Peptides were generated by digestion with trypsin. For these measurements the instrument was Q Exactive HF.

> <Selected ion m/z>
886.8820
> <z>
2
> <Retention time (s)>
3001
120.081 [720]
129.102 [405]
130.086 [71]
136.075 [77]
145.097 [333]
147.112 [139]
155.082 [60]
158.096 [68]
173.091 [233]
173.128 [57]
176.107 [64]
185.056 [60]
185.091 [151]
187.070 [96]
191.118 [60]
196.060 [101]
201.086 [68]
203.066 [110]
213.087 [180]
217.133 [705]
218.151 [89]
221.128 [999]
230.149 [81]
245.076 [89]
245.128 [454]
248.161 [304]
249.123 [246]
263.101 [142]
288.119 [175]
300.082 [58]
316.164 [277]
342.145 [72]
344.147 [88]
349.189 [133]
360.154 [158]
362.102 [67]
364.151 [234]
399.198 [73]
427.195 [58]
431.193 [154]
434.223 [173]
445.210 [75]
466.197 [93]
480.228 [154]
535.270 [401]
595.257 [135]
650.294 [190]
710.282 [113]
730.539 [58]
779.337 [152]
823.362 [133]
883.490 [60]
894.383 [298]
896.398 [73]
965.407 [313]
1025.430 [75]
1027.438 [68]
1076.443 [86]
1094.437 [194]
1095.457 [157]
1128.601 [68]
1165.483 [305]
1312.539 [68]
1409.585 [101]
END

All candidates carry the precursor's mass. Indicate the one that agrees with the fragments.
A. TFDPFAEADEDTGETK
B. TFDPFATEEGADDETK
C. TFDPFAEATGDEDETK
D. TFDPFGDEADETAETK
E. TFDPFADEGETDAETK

Answer: A, TFDPFAEADEDTGETK.

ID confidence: 0.99
Peaks accounted for: 221.128 a2; 120.081 imm F; 217.133 internal-PF-28; 245.128 internal-PF; 129.102 y1-18; 535.270 y5; 965.407 y9; 1165.483 y11; 248.161 y2; 894.383 y8; 316.164 internal-PFA; 249.123 b2; 364.151 b3; 1094.437 y10; 650.294 y6; 213.087 internal-DP; 434.223 y4; 360.154 internal-FDP; 431.193 internal-DPFA; 779.337 y7; 185.091 internal-DP-28; 263.101 internal-FD; 147.112 y1; 1409.585 y13; 187.070 internal-AD; 245.076 internal-DE; 1076.443 y10-18; 230.149 y2-18; 445.210 internal-PFAE; 130.086 y1-17; 201.086 internal-AE; 1312.539 y12
Another precursor seems to contribute: TADSDEEMALDDMMAK [z=2] - 173.091 b2; 218.151 y2; 288.119 b3; 349.189 y3; 480.228 y4; 595.257 y5; 710.282 y6; 823.362 y7